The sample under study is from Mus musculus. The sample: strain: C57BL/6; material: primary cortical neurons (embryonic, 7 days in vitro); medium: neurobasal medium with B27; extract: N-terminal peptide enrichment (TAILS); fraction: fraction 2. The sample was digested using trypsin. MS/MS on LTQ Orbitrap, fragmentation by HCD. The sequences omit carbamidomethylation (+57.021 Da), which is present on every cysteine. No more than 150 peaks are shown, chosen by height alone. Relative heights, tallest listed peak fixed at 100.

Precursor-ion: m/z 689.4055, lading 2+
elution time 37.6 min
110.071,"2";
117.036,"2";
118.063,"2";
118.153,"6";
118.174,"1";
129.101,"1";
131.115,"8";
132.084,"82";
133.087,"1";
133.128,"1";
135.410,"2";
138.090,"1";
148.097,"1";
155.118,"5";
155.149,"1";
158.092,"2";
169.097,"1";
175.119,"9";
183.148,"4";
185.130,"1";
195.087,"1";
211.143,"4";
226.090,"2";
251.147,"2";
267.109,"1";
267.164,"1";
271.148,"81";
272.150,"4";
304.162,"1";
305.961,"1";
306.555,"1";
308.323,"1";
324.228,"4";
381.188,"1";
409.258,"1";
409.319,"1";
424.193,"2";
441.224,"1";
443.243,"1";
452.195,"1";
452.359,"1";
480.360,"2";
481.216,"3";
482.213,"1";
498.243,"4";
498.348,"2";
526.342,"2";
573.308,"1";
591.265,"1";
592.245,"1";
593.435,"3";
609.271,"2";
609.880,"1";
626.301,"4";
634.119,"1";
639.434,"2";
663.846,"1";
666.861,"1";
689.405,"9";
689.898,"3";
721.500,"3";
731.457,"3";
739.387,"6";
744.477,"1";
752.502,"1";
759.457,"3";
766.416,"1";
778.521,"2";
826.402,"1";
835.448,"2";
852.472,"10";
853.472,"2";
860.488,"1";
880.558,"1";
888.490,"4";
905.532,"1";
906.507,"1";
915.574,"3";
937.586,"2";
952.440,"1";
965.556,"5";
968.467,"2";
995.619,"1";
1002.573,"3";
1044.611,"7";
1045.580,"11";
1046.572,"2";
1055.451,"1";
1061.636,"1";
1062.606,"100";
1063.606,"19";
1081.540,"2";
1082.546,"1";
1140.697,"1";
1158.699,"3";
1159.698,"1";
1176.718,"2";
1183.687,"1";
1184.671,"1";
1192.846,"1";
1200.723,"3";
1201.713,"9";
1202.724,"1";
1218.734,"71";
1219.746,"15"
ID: (me2)-MK(me2)PILLQGHER
ID confidence: 90%
Competing matches: n/a
Monoisotopic mass: 1376.7962 Da; Error: +0.2 ppm; Share of listed intensity explained: 66%; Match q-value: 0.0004; From protein: Eukaryotic translation initiation factor 3 subunit I (Eif3i, Q9QZD9); Residues: 1-11; Precursor neutral mass: 1376.796 Da; Residues the ladder does not order: none
Assignments: 175.119: y1, 304.162: y2, 441.224: y3, 498.243: y4, 626.301: y5, 739.387: y6, 852.472: y7, 965.556: y8, 1062.606: y9, 1218.734: y10, 526.342: b4, 639.434: b5, 937.586: b8, 158.092: y1-NH3, 424.193: y3-NH3, 481.216: y4-NH3, 609.271: y5-NH3, 835.448: y7-NH3, 1045.580: y9-NH3, 1200.723: y10-H2O, 1201.713: y10-NH3, 132.084: a1, 498.348: a4, 689.405: prec++, 183.148: int PI-CO, 195.087: int GH, 211.143: int PI, 267.109: int HE, 324.228: int PIL, 110.071: immonium H, 133.087: a1 isotope, 853.472: y7 isotope, 1063.606: y9 isotope, 1202.724: y10-NH3 isotope, 1219.746: y10 isotope